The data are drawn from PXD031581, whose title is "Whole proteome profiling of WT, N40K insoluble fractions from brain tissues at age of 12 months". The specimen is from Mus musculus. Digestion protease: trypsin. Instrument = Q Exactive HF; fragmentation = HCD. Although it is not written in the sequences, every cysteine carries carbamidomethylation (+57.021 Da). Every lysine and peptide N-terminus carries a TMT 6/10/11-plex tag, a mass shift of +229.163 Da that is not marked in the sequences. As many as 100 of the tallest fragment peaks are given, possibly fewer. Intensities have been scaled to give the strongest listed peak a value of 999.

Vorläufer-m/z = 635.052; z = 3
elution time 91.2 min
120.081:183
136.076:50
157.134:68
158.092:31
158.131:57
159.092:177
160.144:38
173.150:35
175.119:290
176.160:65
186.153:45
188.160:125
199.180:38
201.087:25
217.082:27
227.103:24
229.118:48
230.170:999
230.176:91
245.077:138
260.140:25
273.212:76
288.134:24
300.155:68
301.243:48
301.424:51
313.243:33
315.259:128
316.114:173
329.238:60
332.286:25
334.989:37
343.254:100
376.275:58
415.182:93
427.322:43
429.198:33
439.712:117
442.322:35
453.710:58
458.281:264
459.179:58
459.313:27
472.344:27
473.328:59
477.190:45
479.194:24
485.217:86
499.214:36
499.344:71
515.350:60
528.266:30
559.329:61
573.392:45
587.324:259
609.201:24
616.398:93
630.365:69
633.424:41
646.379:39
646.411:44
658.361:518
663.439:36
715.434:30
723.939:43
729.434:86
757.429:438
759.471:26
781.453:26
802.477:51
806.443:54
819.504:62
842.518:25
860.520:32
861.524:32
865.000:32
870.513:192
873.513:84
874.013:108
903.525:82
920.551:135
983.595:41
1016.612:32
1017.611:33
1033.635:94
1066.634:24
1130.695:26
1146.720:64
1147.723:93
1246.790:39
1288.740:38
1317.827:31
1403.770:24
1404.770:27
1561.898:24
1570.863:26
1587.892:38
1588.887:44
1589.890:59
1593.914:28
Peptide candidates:
1) IDEAVLITWTKR: almost certain, 99%
Chemical formula: C82[13C]8H149N19[15N]2O23; Explained intensity: 58%; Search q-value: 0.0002; Order not fixed by the main ion series: T10-K11
Ions assigned: y_1 175.119, y_3 633.424, y_4 819.504, y_5 920.551, y_6 1033.635, y_7 1146.720, b_1 343.254, b_2 458.281, b_3 587.324, b_4 658.361, b_5 757.429, b_6 870.513, b_7 983.595, y_1-NH3 158.092, y_2-NH3 515.350, y_3-NH3 616.398, y_4-NH3 802.477, y_5-NH3 903.525, y_6-NH3 1016.612, b_8-H2O 1066.634, a_1 315.259, a_3 559.329, a_4 630.365, a_5 729.434, a_6 842.518, int EAV 300.155, int DEA 316.114, int DEAV 415.182, immonium W 159.092, intact tag 230.170, y_6-NH3 iso1 1017.611